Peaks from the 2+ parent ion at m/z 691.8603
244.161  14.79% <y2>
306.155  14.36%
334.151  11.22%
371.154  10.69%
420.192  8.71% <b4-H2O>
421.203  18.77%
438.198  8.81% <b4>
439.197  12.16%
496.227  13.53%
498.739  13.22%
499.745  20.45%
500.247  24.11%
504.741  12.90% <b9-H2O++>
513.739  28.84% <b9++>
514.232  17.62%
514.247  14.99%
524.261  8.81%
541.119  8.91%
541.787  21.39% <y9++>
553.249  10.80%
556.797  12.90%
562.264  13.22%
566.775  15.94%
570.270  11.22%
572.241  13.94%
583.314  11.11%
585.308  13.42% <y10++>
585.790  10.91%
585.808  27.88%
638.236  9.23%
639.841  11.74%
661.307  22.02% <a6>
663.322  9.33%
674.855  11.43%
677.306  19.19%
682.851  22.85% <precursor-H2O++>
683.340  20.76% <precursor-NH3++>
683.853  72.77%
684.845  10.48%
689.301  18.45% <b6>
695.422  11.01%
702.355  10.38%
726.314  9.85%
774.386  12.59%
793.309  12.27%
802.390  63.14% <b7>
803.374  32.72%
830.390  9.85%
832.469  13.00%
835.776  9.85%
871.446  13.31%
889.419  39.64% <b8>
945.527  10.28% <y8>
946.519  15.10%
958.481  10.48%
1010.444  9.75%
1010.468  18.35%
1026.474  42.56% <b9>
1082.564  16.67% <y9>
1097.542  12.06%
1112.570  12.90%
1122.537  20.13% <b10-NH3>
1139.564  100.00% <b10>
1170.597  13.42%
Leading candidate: NVSHNHISHIPK, very high, 99%
Chemical formula: C60H95N21O17 | Calculated monoisotopic mass: 1381.7215 Da | Mass error: -11.2 ppm | Matched intensity: 41% | Bonds covered: 8 of 11 | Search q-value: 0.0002 | Observed mass: 1381.706 Da | Residues whose order the peaks leave open: N1-V2, N5-H6, P11-K12

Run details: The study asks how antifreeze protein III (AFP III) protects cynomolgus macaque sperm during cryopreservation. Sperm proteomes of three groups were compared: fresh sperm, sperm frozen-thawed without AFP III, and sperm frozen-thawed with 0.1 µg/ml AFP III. Experimental condition: organism: Macaca fascicularis; material: sperm. The peptides result from digestion with trypsin. Instrument for these spectra: timsTOF Pro.